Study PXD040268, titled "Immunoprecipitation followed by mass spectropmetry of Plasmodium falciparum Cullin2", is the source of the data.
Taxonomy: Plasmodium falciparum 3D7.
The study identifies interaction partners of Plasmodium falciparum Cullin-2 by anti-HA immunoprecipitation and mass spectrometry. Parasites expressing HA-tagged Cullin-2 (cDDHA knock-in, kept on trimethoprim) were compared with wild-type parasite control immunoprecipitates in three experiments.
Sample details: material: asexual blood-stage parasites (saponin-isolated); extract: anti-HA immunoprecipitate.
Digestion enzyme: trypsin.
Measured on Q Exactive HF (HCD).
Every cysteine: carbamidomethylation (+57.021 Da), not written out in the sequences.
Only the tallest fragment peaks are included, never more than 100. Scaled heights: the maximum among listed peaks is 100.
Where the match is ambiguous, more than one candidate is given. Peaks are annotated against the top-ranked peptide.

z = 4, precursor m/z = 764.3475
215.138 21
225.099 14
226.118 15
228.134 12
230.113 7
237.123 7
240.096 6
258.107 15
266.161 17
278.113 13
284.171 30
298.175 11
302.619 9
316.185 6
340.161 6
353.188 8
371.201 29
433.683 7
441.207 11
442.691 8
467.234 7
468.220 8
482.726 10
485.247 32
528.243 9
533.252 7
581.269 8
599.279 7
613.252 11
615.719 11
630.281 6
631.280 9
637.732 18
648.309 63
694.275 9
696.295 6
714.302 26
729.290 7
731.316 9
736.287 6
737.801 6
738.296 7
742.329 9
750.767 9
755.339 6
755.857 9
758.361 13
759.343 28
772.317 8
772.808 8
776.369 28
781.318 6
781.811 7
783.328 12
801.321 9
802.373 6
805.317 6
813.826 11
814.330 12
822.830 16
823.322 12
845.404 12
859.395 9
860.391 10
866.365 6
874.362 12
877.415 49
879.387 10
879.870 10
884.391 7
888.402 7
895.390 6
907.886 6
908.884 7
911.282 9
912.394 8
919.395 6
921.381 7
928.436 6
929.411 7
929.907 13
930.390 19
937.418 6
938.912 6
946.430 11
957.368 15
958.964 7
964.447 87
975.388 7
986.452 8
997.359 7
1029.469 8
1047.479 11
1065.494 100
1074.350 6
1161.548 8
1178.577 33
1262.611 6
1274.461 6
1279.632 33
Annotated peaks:
y2+ 284.171
y3+ 371.201
y4+ 485.247
y5+ 648.309
y6+ 776.369
y7+ 877.415
y8+ 964.447
y8++ 482.726
y9+ 1065.494
y9++ 533.252
y10+ 1178.577
y11+ 1279.632
b4+ 441.207
b5+ 528.243
b6+ 599.279
b7+ 736.287
b9+ 997.359
b11+ 1274.461
y2-H2O+ 266.161
y3-H2O+ 353.188
y4-H2O+ 467.234
y4-NH3+ 468.220
y5-NH3+ 631.280
y6-H2O+ 758.361
y6-NH3+ 759.343
y7-H2O+ 859.395
y7-NH3+ 860.391
y8-H2O+ 946.430
y9-H2O+ 1047.479
y10-NH3+ 1161.548
y11-NH3+ 1262.611
b6-H2O+ 581.269
TL internal 215.138
SH internal 225.099
PQ internal 226.118
NL internal 228.134
TQ internal 230.113
YN internal 278.113
TLT-H2O internal 298.175
TLT internal 316.185
PQN internal 340.161
Matches:
  TPQNSADCTYNLSSTLTLTSTQYNSHK and a sodium ion in place of a proton (+21.982 Da), position not fixed by the fragments (high)
Precursor neutral mass: 3053.361 Da